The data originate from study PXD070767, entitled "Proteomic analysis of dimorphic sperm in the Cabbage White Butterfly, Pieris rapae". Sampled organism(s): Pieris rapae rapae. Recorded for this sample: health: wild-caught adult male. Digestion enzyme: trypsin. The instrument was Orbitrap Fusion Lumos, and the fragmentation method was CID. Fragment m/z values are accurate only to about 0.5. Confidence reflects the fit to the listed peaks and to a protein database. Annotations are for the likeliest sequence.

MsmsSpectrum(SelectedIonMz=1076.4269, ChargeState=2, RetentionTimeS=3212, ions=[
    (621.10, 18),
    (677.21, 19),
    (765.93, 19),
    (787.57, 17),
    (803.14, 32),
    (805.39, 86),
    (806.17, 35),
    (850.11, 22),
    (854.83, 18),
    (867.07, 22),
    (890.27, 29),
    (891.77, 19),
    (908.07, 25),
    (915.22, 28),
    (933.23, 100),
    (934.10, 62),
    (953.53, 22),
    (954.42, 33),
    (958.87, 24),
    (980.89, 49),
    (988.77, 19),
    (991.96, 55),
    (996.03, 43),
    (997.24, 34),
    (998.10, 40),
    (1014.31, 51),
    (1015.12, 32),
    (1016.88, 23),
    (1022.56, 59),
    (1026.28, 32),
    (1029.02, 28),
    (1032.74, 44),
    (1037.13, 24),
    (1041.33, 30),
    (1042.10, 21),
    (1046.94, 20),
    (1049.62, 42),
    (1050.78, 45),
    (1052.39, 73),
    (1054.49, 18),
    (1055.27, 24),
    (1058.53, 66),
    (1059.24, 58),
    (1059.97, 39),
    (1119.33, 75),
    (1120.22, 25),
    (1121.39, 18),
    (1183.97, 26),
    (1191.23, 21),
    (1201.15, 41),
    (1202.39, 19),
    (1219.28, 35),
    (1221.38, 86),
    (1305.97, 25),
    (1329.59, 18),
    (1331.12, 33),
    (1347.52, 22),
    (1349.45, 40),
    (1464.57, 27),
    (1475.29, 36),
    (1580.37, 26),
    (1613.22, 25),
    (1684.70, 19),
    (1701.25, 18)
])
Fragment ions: 677.21 y5; 803.14 b7; 805.39 y6; 915.22 y7-H2O or b8-NH3; 933.23 y7; 934.10 y7 M+1; 1119.33 y8; 1120.22 y8 M+1; 1219.28 b10; 1349.45 y10; 1464.57 y11; 1475.29 b12
Potential peptides: {"IDNDDDDETWQQDQQMR": "90%"}
PTMs: none
Formula: C85H126N26O38S
Explained intensity: 25%
Bond coverage: 6 of 16
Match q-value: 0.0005
From protein: Uncharacterized protein (A0A220K8L1)
Protein positions: 93-109